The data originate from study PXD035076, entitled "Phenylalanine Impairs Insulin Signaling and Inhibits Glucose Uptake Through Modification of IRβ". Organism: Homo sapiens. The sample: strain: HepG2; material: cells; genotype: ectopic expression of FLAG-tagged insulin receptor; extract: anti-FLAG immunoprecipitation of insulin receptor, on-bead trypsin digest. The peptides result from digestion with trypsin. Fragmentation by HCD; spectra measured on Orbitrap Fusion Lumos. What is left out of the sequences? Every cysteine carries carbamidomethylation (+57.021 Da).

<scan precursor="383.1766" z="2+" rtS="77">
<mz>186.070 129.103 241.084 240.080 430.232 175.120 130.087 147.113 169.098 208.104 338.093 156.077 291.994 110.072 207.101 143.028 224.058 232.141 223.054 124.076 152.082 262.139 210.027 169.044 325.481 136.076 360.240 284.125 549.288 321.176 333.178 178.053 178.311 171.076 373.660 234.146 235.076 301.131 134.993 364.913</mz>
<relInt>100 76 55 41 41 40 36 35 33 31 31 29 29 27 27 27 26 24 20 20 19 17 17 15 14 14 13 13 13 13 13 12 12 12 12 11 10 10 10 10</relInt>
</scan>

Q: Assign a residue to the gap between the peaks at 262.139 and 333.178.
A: The gap amounts to 71.039; the matching residue is alanine (A) at residue mass 71.037.

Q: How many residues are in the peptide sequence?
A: It has 7 residues.

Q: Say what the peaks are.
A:
y1 147.11
y2 262.14
y3 333.18
y4 430.23
b2 235.08
y1-18 129.10
y1-17 130.09
b2-64 171.08

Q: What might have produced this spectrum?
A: M[+15.9949]STPADK
ID confidence: firm, 99%
Next best: nothing close